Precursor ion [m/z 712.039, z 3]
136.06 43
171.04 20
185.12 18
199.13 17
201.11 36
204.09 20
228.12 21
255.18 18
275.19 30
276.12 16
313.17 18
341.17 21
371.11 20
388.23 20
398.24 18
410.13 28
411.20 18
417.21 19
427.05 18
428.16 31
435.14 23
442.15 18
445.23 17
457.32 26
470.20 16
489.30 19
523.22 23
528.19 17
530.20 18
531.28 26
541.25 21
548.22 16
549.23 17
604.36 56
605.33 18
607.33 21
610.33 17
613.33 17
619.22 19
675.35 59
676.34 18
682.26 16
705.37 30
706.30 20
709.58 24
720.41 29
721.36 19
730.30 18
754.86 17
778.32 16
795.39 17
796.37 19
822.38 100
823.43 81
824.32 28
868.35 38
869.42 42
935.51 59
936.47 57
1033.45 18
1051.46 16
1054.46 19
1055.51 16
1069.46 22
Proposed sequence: EAINLSNAGDTIIFADTIAGK (high, 99%)
Mods: none | Elemental formula: C93H152N24O33 | Share of listed intensity explained: 34% | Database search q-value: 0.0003 | Protein's organism: Trichodesmium erythraeum | Residues the ladder does not order: E1-A2, I3-N4, S6-I12, G20-K21
Fragment annotation:
y(2) 204.09
y(3) 275.19
y(4) 388.23
y(5) 489.30
y(6) 604.36
y(7) 675.35
y(8) 822.38
y(9) 935.51
b(2) 201.11
b(4) 428.16
b(5) 541.25
b(14)^2+ 730.30
b(6)-H2O 610.33
b(8)-H2O 795.39
b(8)-NH3 796.37
y(6) M+1 605.33
y(7) M+1 676.34

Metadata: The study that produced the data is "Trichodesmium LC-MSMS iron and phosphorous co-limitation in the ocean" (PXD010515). The sample was prepared from Trichodesmium erythraeum IMS101. Proteins were digested with trypsin. The peptides were measured on Orbitrap Fusion. Fragment masses are of low resolution, good to about 0.5 m/z.